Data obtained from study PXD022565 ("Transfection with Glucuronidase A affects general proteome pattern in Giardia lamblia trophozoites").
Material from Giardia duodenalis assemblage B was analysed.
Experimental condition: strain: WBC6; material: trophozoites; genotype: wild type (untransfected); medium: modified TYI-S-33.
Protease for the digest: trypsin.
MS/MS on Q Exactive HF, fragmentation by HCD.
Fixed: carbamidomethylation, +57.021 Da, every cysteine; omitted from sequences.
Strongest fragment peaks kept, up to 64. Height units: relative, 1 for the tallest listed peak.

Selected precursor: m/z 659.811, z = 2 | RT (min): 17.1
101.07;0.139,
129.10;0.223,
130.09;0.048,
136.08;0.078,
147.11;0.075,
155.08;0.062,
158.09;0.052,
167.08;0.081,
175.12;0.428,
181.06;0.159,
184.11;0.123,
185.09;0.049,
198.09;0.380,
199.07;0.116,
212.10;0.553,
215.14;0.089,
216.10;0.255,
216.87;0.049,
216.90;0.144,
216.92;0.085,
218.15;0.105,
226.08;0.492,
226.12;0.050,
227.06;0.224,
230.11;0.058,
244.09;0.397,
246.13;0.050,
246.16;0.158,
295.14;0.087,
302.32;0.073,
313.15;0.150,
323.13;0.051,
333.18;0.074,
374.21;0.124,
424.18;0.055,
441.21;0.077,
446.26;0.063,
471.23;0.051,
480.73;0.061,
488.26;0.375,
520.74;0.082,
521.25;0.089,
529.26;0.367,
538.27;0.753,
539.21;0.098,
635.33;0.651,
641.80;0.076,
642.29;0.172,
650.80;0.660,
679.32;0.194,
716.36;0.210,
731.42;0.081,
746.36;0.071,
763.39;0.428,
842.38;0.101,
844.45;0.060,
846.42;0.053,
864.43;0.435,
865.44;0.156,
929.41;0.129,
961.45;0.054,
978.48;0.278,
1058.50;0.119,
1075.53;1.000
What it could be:
#1 QDPNTQFNQAR (secure)
Modifications: none | Calculated mass: 1317.6062 Da | Explained intensity: 71% | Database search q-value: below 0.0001 | Protein: Beta adaptin (QR46_1580, A0A132NWF1) | Protein positions: 953-963
Peak labels: 101.07 = a1, 158.09 = y1-NH3, 175.12 = y1, 184.11 = int(PN-CO), 212.10 = int(PN), 216.10 = a2, 226.08 = b2-H2O, 227.06 = b2-NH3, 230.11 = int(TQ), 244.09 = b2, 246.16 = y2, 313.15 = a3, 323.13 = b3-H2O, 374.21 = y3, 441.21 = int(PNTQ), 471.23 = y4-NH3, 480.73 = y8-H2O++, 488.26 = y4, 529.26 = y9-H2O++, 538.27 = y9++, 539.21 = b5-NH3, 635.33 = y5, 650.80 = precursor-H2O++, 746.36 = y6-NH3, 763.39 = y6, 846.42 = y7-H2O, 864.43 = y7, 961.45 = y8-NH3, 978.48 = y8, 1058.50 = y9-NH3, 1075.53 = y9